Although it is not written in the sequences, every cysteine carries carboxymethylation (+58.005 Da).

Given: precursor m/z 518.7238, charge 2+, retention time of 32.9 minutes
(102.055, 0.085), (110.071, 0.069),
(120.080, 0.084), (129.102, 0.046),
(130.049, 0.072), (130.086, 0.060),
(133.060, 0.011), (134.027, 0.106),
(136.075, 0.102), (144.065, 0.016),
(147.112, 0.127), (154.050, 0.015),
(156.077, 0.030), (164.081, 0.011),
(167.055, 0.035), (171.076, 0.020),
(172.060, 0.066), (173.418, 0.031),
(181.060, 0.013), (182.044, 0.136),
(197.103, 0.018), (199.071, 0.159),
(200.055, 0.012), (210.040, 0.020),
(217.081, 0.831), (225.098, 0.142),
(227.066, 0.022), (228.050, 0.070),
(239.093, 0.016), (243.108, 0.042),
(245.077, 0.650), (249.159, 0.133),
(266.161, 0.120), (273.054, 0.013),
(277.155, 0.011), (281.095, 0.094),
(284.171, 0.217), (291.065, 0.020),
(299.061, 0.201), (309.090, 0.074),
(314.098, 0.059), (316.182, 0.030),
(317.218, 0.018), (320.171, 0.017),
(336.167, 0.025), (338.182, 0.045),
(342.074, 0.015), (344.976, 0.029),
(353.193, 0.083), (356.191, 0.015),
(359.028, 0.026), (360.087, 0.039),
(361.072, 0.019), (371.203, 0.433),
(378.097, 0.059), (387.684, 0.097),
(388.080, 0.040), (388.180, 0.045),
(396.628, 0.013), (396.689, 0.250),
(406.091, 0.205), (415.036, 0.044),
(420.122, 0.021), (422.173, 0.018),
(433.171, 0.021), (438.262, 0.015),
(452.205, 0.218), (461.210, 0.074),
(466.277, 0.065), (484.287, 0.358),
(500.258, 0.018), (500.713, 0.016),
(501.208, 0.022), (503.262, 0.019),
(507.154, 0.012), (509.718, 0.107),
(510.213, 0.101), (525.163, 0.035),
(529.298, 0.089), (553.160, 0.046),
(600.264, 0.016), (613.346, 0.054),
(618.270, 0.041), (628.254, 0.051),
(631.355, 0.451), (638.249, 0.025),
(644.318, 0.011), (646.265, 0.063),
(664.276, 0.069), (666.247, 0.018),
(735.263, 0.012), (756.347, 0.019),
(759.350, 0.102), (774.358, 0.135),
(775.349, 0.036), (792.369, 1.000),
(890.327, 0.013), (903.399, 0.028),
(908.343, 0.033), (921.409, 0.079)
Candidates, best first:
* N[Deamidated]ECFLSHK (prob. 0.99)
Molecular formula: C44H65N11O16S
Calculated mass: 1035.4331 Da
Precursor error: -0.1 ppm
Protein match: Albumin (ALB, P02769)
Neutral mass: 1035.433 Da
Peak assignments: 102.06: Imm-E, 110.07: Imm-H, 120.08: Imm-F, 129.10: y1-H2O, 130.09: y1-NH3, 147.11: y1, 197.10: internal-SH-CO, 217.08: a2, 225.10: internal-SH, 227.07: b2-H2O, 228.05: b2-NH3, 245.08: b2, 266.16: y2-H2O, 273.05: internal-EC-H2O, 281.10: internal-CF-CO, 284.17: y2, 291.07: internal-EC, 309.09: internal-CF, 316.18: y5++, 320.17: internal-LSH-H2O, 338.18: internal-LSH, 353.19: y3-H2O, 371.20: y3, 378.10: a3, 387.68: y6-H2O++, 388.08: b3-H2O, 388.18: y6-NH3++, 396.69: y6++, 406.09: b3, 422.17: internal-CFL, 452.21: y7-H2O++, 461.21: y7++, 466.28: y4-H2O, 484.29: y4, 509.72: parent-H2O++, 510.21: parent-NH3++, 525.16: a4, 553.16: b4, 613.35: y5-H2O, 631.36: y5, 638.25: a5, 666.25: b5, 735.26: b6-H2O, 774.36: y6-H2O, 775.35: y6-NH3, 792.37: y6, 890.33: b7, 903.40: y7-H2O, 921.41: y7

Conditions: Species of origin: Homo sapiens. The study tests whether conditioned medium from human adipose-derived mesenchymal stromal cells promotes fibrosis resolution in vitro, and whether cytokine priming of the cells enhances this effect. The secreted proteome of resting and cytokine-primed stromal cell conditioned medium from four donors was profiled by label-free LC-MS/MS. Experimental condition: strain: adipose-derived mesenchymal stromal cells; material: conditioned medium; treatment: none (resting); extract: proteins retained on 3 kDa filter. Peptides were produced with trypsin as the protease. Source instrument: Orbitrap Fusion.